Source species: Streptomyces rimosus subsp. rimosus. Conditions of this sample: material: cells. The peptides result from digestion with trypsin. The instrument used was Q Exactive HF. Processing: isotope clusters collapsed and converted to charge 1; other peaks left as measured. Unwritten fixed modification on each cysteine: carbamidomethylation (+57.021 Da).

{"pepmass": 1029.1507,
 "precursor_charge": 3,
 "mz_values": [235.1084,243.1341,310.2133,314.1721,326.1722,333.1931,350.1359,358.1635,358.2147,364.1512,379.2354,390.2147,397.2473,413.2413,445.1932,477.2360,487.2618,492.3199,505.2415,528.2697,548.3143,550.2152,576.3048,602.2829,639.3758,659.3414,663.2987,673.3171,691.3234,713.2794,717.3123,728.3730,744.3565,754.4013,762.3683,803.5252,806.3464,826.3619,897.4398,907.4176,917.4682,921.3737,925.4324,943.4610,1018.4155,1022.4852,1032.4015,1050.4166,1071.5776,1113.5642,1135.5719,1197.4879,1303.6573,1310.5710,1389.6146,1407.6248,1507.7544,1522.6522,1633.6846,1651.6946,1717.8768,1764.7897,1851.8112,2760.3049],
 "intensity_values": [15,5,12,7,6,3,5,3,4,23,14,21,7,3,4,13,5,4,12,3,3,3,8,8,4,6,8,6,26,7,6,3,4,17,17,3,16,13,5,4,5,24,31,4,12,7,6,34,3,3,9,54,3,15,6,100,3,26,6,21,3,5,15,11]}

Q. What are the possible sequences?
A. YAELVDAYPLVSIEDPLFEDDWDGWK 99%

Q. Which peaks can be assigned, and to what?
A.
* 235.1084 = b2+
* 243.1341 = internal EL
* 310.2133 = internal PLV
* 314.1721 = internal AEL
* 326.1722 = internal DPL
* 333.1931 = y2+
* 350.1359 = internal DAY
* 358.1635 = internal IED
* 358.2147 = internal PLF
* 364.1512 = b3+
* 390.2147 = y3+
* 397.2473 = internal PLVS
* 413.2413 = internal AELV
* 445.1932 = internal SIED
* 477.2360 = b4+
* 505.2415 = y4+
* 576.3048 = b5+
* 602.2829 = internal PLFED
* 639.3758 = internal PLVSIE
* 673.3171 = b6-H2O+
* 717.3123 = internal PLFEDD
* 744.3565 = b7-H2O+
* 762.3683 = b7+
* 806.3464 = y6+
* 897.4398 = a8+
* 907.4176 = b8-H2O+
* 921.3737 = y7+
* 925.4324 = b8+
* 1022.4852 = b9+
* 1032.4015 = y8-H2O+
* 1050.4166 = y8+
* 1135.5719 = b10+
* 1197.4879 = y9+
* 1303.6573 = b12-H2O+
* 1310.5710 = y10+
* 1389.6146 = y11-H2O+
* 1407.6248 = y11+
* 1522.6522 = y12+
* 1633.6846 = y13-H2O+
* 1651.6946 = y13+
* 1764.7897 = y14+
* 1851.8112 = y15+

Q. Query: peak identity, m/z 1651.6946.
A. The signal at m/z 1651.6946 is annotated y13+: the last 13 residues (EDPLFEDDWDGWK), charge 1+.

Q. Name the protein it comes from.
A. Enolase (eno2, A0ABY3Z4Z2), residues 270 to 295.

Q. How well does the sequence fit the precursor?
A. That is an error of +0.7 ppm, since the calculated m/z is 1029.1500.

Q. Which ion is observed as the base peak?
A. m/z 1407.6248, ion y11+, the last 11 residues (PLFEDDWDGWK), charge 1+.